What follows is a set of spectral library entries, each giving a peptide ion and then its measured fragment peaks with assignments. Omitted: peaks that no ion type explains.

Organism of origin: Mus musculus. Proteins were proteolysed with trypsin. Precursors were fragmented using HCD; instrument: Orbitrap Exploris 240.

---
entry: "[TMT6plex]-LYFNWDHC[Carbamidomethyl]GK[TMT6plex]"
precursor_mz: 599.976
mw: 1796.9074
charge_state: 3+
mass: [110.071,120.081,133.043,136.076,159.092,225.098,230.170,253.093,298.097,315.259,343.254,365.697,376.276,433.297,506.317,593.328,603.304,603.802,625.391,653.385,730.385,739.434,767.429,845.415,925.513,953.505,1051.511,1068.536]
abundance: [100,42,6,15,29,4,48,5,3,5,18,12,25,41,20,51,3,4,4,15,14,5,28,7,3,4,3,25]
ann: ["immonium H","immonium F","immonium C(cam)","immonium Y","immonium W","internal DH-CO","whole tag","internal DH","internal HC[Carbamidomethyl]","a1","b1","y4++","y1","y2","b2","y3","b7++","b7++ isotope","a3","b3","y4","a4","b4","y5","a5","b5","b6-NH3","b6"]
Confidence: 99%

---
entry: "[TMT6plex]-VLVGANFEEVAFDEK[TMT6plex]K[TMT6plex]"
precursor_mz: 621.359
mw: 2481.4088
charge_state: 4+
mass: [120.080,230.169,241.081,243.108,249.123,259.092,277.117,301.242,329.237,367.270,376.275,431.791,442.322,489.305,541.391,562.838,598.358,598.412,641.454,647.891,669.448,703.407,712.413,755.497,767.929,776.933,783.491,930.561,1059.601,1188.644]
abundance: [100,25,4,4,5,7,8,4,12,7,16,27,20,19,32,42,66,40,5,33,37,6,30,7,6,14,66,9,5,7]
ann: ["immonium F","whole tag","internal EE-H2O","internal GAN","internal FE-CO","internal EE","internal FE","a1","b1","y2++","y1","y3++","b2","y4++","b3","y5++","y6++","b4","a5","y7++","b5","y8-H2O++","y8++","a6","y9-H2O++","y9++","b6","b7","b8","b9"]
Confidence: 99%

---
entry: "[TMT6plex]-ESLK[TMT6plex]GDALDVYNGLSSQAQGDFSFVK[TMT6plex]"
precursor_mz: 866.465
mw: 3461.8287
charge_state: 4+
mass: [120.081,136.076,200.103,216.098,230.170,235.108,376.276,475.344,544.821,580.341,622.412,636.881,694.395,709.444,743.928,825.461,856.514,882.482,901.984,910.993,953.537,967.535,971.542,1002.049,1011.053,1028.561,1045.563,1054.568,1088.635,1139.593,1156.620,1227.663,1387.778]
abundance: [59,30,8,7,46,8,91,41,27,10,29,12,100,41,60,26,20,36,7,55,10,19,12,8,10,30,9,8,7,8,9,9,7]
ann: ["immonium F","immonium Y","internal QA","internal SQ","whole tag","internal FS","y1","y2","b6++","b7++","y3","b8++","b9++","y4","b10++","b11++","y5","b12++","b13-H2O++","b13++","y6-H2O","b14++","y6","b15-H2O++","b15++","y7","b16-H2O++","b16++","b6","y8-NH3","y8","y9","b9"]
Confidence: 99%

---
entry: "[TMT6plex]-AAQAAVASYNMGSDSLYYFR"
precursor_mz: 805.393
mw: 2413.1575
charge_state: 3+
mass: [120.081,136.076,158.092,175.119,230.170,246.090,278.113,301.207,305.161,322.186,365.145,372.244,468.225,485.251,500.303,543.344,571.340,614.383,642.377,648.314,713.451,741.445,761.397,812.482,848.430,881.504,899.514,963.457,1044.569,1050.489,1107.510,1238.550,1335.566,1352.593,1515.660,1602.687]
abundance: [7,56,4,21,27,3,7,5,5,6,4,6,4,11,20,4,51,6,100,10,4,36,5,22,25,23,12,7,3,9,37,13,5,13,3,4]
ann: ["immonium F","immonium Y","y1-NH3","y1","whole tag","internal NM","internal YN","b1","y2-NH3","y2","internal SYN","b2","y3-NH3","y3","b3","a4","b4","a5","b5","y4","a6","b6","y5","b7","y6","b8-H2O","b8","y7","b9-H2O","y8","y9","y10","y11-NH3","y11","y12","y13"]
Confidence: 99%

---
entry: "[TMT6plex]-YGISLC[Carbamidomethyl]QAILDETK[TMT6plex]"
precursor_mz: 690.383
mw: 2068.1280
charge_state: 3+
mass: [133.043,136.076,201.123,229.118,230.170,289.096,376.276,393.234,450.255,477.323,535.344,563.339,588.356,606.365,632.360,650.371,703.383,721.392,735.460,745.445,763.455,834.477,923.485,947.560,1051.544,1122.581]
abundance: [49,44,7,7,100,28,81,7,7,46,7,32,12,40,32,73,7,77,11,12,78,64,32,13,25,29]
ann: ["immonium C(cam)","immonium Y","internal IS","internal LD","whole tag","internal C[Carbamidomethyl]Q","y1","b1","b2","y2","a3","b3","y3-H2O","y3","b4-H2O","b4","y4-H2O","y4","a5","b5-H2O","b5","y5","b6","y6","b7","b8"]
Confidence: 99%